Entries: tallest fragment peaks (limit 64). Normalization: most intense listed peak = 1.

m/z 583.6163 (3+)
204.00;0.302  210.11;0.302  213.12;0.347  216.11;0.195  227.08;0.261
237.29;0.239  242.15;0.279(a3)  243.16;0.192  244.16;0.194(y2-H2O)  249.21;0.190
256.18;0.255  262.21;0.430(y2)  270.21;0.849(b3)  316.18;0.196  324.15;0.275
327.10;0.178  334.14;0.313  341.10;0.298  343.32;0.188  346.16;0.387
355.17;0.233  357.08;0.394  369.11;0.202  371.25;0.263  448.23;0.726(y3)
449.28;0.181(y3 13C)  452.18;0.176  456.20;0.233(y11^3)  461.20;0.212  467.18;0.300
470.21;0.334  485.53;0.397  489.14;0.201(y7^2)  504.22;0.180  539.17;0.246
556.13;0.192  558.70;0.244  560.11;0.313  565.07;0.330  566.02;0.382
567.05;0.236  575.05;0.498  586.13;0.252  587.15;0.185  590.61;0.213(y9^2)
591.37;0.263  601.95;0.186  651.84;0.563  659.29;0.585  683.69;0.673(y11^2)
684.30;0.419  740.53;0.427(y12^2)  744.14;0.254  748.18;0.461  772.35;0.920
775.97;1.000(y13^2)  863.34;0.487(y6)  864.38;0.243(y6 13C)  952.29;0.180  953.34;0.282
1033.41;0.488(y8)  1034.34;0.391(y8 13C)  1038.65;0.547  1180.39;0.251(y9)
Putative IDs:
1. VVAIGEM(+15.99)GLDYHWDK (confidence 0.99)
Mods: oxidation on M7 | Molecular formula: C79H117N19O24S | Monoisotopic mass: 1747.8240 Da | Mass error: +1.8 ppm | Protein: Uncharacterized metal-dependent hydrolase YabD (yabD, P37545) | Organism: Bacillus subtilis | Precursor neutral mass: 1747.827 Da | Order not fixed by the main ion series: G5-E6, D10-H12, D14-K15

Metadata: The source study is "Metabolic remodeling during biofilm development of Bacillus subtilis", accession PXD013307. Biological source: Bacillus subtilis subsp. subtilis NCIB 3610 = ATCC 6051 = DSM 10. The sample: strain: NCIB 3610; material: pellicle biofilm cells; time: 32 h. The digest was prepared with trypsin. Fragmentation type: HCD. The fragment scans are low resolution (about ±0.5 m/z).